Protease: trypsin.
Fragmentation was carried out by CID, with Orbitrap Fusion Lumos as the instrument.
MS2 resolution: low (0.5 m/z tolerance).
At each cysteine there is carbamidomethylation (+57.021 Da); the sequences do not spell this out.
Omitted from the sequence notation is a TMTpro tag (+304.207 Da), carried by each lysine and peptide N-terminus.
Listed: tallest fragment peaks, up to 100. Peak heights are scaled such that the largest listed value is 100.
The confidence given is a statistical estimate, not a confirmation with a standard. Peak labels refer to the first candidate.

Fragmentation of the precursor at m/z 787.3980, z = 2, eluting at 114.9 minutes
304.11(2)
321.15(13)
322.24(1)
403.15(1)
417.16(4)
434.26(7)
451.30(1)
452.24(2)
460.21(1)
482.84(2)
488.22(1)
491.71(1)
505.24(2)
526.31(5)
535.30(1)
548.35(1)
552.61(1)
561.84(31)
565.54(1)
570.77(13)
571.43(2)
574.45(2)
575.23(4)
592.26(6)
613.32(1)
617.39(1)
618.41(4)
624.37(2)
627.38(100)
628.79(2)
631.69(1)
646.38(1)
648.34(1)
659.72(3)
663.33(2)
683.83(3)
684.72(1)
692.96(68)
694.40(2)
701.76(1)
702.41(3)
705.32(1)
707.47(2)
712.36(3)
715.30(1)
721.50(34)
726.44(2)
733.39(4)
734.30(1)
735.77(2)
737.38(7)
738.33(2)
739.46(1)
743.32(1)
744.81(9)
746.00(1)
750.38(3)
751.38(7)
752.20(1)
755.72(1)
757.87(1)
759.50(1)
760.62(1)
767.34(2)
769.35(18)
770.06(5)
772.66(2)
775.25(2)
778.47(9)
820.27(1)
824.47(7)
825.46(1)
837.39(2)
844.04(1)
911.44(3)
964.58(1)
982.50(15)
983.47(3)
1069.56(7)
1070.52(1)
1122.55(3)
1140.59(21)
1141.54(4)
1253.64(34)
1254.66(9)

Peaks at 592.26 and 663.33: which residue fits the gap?
Observed difference: 71.07. Matching residue: alanine (A). Residue mass: 71.04.

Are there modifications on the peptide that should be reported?
No, there is none to report.

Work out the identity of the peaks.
{"y3": 321.15, "y4-NH3": 417.16, "y4": 434.26, "b1": 452.24, "y5": 505.24, "y6-NH3": 575.23, "y6": 592.26, "y7": 663.33, "y8-NH3": 733.39, "y8-NH3 iso1": 734.30, "b4": 737.38, "b4 iso1": 738.33, "y8": 750.38, "precursor-H2O++": 778.47, "b5": 824.47, "b5 iso1": 825.46, "y9": 837.39, "b6": 911.44, "b7": 982.50, "b7 iso1": 983.47, "b8": 1069.56, "b8 iso1": 1070.52, "b9": 1140.59, "b9 iso1": 1141.54, "b10": 1253.64, "b10 iso1": 1254.66}

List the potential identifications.
1. FGDLSSASAIMGN (near certain)

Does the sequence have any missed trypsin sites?
No.

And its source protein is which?
Hemoglobin subunit beta-2 (P11517), residues 46 to 58; number of other genes with the same peptide: 2.

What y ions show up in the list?
y3, y4, y5, y6, y7, y8 and y9.